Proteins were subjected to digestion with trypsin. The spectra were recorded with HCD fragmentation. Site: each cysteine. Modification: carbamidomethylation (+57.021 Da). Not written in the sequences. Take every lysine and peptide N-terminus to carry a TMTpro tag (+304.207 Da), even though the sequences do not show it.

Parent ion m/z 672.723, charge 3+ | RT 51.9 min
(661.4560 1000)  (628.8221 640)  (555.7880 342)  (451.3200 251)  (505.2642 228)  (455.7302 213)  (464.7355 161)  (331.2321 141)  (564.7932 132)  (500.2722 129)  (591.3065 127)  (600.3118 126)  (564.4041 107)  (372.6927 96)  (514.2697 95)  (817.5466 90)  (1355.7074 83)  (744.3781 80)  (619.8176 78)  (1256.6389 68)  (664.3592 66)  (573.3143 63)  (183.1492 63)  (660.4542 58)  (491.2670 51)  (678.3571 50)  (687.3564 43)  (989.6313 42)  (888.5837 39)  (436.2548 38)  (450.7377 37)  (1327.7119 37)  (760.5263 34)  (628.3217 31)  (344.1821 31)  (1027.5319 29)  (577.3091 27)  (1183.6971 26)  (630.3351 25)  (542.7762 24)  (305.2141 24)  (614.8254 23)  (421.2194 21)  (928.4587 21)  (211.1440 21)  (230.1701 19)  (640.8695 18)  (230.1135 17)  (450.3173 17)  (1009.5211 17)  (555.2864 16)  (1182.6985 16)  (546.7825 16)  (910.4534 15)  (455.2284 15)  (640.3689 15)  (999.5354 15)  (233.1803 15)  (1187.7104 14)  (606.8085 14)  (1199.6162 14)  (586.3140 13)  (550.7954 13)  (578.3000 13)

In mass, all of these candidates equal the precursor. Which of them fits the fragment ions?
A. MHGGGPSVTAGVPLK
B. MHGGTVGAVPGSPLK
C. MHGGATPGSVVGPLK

A = MHGGGPSVTAGVPLK. Count of matched b and y ions: 27 for A, 11 for B and 14 for C.

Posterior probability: 0.99
Marked peaks:
  451.3200 y1
  564.4041 y2
  661.4560 y3
  331.2321 y3^2
  760.5263 y4
  817.5466 y5
  888.5837 y6
  989.6313 y7
  436.2548 b1
  573.3143 b2
  630.3351 b3
  687.3564 b4
  344.1821 b4^2
  744.3781 b5
  372.6927 b5^2
  421.2194 b6^2
  928.4587 b7
  464.7355 b7^2
  1027.5319 b8
  514.2697 b8^2
  564.7932 b9^2
  1199.6162 b10
  600.3118 b10^2
  1256.6389 b11
  628.8221 b11^2
  1355.7074 b12
  678.3571 b12^2
  910.4534 b7-H2O
  455.7302 b7-H2O^2
  1009.5211 b8-H2O
  505.2642 b8-H2O^2
  555.7880 b9-H2O^2
  591.3065 b10-H2O^2
  619.8176 b11-H2O^2
  999.5354 a8
  1327.7119 a12
  183.1492 internal-PL-CO
  211.1440 internal-PL
  230.1135 internal-TAG
  305.2141 intact tag